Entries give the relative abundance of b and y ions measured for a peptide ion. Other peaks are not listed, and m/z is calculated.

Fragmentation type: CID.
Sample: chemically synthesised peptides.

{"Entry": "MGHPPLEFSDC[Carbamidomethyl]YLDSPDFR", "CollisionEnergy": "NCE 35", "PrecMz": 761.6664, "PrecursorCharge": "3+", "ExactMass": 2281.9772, "productMz": [1434.582,1287.531,1271.518,1172.504,1111.488,1076.476,1054.940,1012.473,996.461,981.406,979.435,923.892,909.429,875.366,849.410,831.850,825.841,774.336,736.326,717.794,687.785,644.269,636.263,633.318,621.299,586.756,556.247,534.267,506.740,498.734,455.218,437.214,425.209,326.128,322.187], "abundance": [50,30,40,40,110,20,60,180,50,370,80,20,80,539,549,569,20,320,999,809,40,60,200,50,529,100,90,410,40,10,20,70,20,30,250], "ann": ["b12","y10","b11","y9","b10","y18²⁺","b18²⁺","y8","b9","b17²⁺","y16²⁺","b16²⁺","b8","b15²⁺","y7","b14²⁺","y13²⁺","b13²⁺","y6","b12²⁺","y11²⁺","y10²⁺","b11²⁺","b6","y5","y9²⁺","b10²⁺","y4","y8²⁺","b9²⁺","b8²⁺","y3","y7²⁺","b3","y2"]}

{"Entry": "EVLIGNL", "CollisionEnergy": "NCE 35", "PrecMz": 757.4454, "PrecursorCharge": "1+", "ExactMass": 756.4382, "productMz": [628.403,626.351,529.334,512.308,455.286,416.250,342.202,303.166,246.145,229.118], "abundance": [60,999,460,350,310,430,240,50,20,20], "ann": ["y6","b6","y5","b5","b4","y4","b3","y3","y2","b2"]}

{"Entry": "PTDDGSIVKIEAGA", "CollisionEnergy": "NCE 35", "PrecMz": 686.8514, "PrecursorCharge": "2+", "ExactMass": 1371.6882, "productMz": [1275.643,1226.626,1174.595,1155.589,1059.568,1026.547,944.541,913.463,887.520,800.488,785.368,642.328,638.325,613.817,588.335,578.298,573.215,513.777,486.183,472.774,460.240,457.235,444.263,429.162,400.747,347.156,344.205,314.135,218.114,199.108], "abundance": [108,77,415,369,246,338,692,323,246,384,753,338,246,692,999,400,230,292,200,108,154,77,31,645,46,77,46,307,31,31], "ann": ["y13","b12","y12","b11","y11","b10","y10","b9","y9","y8","b8","b13²⁺","y13²⁺","b12²⁺","y6","b11²⁺","b6","b10²⁺","b5","y10²⁺","y5","b9²⁺","y9²⁺","b4","y8²⁺","y4","y7²⁺","b3","y3","b2"]}

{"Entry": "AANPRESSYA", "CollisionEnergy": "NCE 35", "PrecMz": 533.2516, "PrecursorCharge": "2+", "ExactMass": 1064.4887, "productMz": [976.448,923.422,813.385,809.379,726.353,712.326,639.321,556.225,510.278,497.733,488.728,462.215,427.182,407.196,405.193,340.150,257.124,253.118], "abundance": [50,270,330,739,130,30,70,20,120,120,999,859,50,20,20,40,90,160], "ann": ["b9","y8","b8","y7","b7","y6","b6","y5","b5","y9²⁺","b9²⁺","y8²⁺","y4","b8²⁺","y7²⁺","y3","b3","y2"]}

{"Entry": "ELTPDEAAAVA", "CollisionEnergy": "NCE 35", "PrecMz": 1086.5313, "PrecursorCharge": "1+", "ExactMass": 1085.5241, "productMz": [997.484,898.415,844.405,827.378,756.341,743.357,685.304], "abundance": [999,280,30,80,40,70,10], "ann": ["b10","b9","y9","b8","b7","y8","b6"]}

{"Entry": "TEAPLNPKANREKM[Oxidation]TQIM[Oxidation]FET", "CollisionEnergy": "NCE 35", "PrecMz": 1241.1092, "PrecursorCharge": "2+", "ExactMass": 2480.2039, "productMz": [1939.007,1855.904,1825.922,1630.756,1596.816,1559.719,1449.781,1445.676,1321.686,1192.643,1190.585,1181.580,1160.533,1126.064,1117.059,1090.546,1043.525,1036.542,1032.438,985.477,970.007,928.456,922.499,913.465,885.402,851.462,849.436,784.355,626.314], "abundance": [24,146,73,73,73,73,244,24,146,219,97,779,122,999,512,341,171,122,73,73,463,122,97,97,49,24,24,24,73], "ann": ["b17","y15","b16","y13","b14","y12","b13","y11","b12","b11","y20²⁺","b20²⁺","y9","y19²⁺","b19²⁺","y18²⁺","b18²⁺","b10","y8","y16²⁺","b17²⁺","y15²⁺","b9","b16²⁺","y7","b8","b15²⁺","y6","b6"]}

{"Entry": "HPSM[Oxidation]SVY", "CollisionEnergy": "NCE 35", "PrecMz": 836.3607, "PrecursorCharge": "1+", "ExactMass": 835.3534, "productMz": [699.302,655.287,602.249,556.218,515.217,469.186,368.182,322.151,235.119], "abundance": [999,480,599,60,20,30,60,140,180], "ann": ["y6","b6","y5","b5","y4","b4","y3","b3","b2"]}

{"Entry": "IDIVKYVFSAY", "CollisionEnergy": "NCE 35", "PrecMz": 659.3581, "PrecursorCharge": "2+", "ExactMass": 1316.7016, "productMz": [1204.625,1136.635,1089.598,1065.598,978.566,976.514,877.445,831.497,749.350,732.429,586.287,569.366,568.821,545.303,533.303,487.219,441.271,342.202,340.150,253.118,229.118], "abundance": [30,460,140,230,430,240,250,999,120,90,80,270,460,230,70,689,170,180,120,180,70], "ann": ["y10","b10","y9","b9","b8","y8","y7","b7","y6","b6","y5","b5","b10²⁺","y9²⁺","b9²⁺","y4","b4","b3","y3","y2","b2"]}